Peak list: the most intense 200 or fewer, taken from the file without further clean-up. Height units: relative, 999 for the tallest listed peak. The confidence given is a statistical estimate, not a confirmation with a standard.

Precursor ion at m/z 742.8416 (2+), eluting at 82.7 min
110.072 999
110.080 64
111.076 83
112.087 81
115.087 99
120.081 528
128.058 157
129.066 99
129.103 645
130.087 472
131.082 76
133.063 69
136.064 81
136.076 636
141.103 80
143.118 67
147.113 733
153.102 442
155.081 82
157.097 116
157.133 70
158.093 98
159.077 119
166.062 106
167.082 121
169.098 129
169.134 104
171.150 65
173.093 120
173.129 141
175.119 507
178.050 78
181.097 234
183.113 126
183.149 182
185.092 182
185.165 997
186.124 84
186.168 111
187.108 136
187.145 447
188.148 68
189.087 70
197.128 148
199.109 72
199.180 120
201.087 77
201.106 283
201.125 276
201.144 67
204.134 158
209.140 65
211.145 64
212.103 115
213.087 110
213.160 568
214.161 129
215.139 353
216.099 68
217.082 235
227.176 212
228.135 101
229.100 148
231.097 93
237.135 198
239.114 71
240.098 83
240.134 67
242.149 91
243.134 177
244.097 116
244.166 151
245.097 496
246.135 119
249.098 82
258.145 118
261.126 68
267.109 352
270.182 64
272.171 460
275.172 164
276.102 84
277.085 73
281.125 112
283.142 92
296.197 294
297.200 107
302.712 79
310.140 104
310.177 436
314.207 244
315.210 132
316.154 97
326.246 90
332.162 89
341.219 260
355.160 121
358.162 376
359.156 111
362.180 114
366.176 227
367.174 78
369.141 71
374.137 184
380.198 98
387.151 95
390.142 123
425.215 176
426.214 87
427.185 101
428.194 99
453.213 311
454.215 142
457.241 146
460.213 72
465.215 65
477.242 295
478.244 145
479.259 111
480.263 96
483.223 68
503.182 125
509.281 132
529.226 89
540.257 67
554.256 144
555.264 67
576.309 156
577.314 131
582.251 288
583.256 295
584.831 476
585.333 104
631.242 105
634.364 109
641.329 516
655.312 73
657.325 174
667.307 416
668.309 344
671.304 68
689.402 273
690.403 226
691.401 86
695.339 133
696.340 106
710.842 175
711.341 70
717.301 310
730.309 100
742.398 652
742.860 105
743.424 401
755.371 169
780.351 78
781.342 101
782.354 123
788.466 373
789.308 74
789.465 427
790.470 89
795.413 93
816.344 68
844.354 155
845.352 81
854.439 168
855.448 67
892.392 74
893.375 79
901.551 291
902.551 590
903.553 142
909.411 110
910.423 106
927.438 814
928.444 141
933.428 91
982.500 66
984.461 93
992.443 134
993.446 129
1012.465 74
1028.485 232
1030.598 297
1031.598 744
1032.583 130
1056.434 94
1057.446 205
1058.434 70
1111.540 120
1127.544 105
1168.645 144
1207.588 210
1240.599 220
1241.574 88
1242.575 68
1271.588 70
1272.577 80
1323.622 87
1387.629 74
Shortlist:
1. PM(ox)EEQVNPSFYK | 0.75
2. P(ox)MEEQVNPSFYK | 0.20
Protein's organism: Caenorhabditis elegans
What each peak is (best match):
Imm-F 120.081
y1-H2O 129.103
y1-NH3 130.087
Imm-Y 136.076
y1 147.113
b2-CH4SO 181.097
b2 245.097
b3-CH4SO 310.140
y2 310.177
b3 374.137
y3 457.241
b4 503.182
b5 631.242
y5 641.329
parent-CH4SO²⁺ 710.842
parent-CH4SO²⁺ 13C 711.341
b6 730.309
y6 755.371
b7-CH4SO 780.351
b7 844.354
b7 13C 845.352
y7 854.439
y7 13C 855.448
y8 982.500
y9 1111.540
y10 1240.599
y11-CH4SO 1323.622
y11 1387.629

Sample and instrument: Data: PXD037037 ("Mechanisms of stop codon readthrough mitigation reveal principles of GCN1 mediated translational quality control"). The study's record names Caenorhabditis elegans and Homo sapiens. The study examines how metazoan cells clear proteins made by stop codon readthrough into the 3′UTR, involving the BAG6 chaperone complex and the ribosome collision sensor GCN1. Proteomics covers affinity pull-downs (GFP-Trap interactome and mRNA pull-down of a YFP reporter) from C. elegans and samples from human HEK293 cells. For digestion, trypsin was used. Fragmentation by HCD; spectra measured on Q Exactive HF.